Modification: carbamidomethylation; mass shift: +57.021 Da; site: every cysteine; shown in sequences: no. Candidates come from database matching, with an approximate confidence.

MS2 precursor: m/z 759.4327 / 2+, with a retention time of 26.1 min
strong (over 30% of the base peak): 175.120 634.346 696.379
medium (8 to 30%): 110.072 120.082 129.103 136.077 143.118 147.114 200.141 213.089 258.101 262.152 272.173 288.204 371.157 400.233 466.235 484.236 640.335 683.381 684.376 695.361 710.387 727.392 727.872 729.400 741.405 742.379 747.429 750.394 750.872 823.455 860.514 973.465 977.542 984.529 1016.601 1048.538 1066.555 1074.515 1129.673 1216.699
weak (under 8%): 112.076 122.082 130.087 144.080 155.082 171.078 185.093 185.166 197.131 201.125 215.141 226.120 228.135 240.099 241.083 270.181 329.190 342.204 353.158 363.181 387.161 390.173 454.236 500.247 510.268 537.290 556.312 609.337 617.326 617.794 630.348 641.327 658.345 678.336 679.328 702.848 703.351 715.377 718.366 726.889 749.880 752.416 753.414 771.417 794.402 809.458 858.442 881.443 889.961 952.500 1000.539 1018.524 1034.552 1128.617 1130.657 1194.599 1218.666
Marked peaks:
mz,ion
110.072,imm H
175.120,y1
213.089,b2-18
272.173,y2
363.181,int. PHQ
371.157,b4-18
400.233,y3
484.236,b5-18
537.290,y4
617.326,y5-17
630.348,a6
634.346,y5
640.335,b6-18
658.345,b6
747.429,y6
753.414,b7-18
771.417,b7
860.514,y7
1016.601,y8
1129.673,y9
1216.699,y10
Potential peptides:
* ETASLK(+27.99)LLPHQPR 90%
Molecular formula: C67H112N20O20
Intensity explained: 33%
Residues the ladder does not order: E1-A3

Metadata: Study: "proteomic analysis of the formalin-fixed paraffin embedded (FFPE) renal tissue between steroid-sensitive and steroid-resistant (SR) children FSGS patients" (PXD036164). Sample origin: Homo sapiens. Sample details: material: kidney biopsy, formalin-fixed paraffin-embedded; clinical group: focal segmental glomerulosclerosis (children). Digestion was done with trypsin. Spectra from Q Exactive HF, fragmentation method HCD.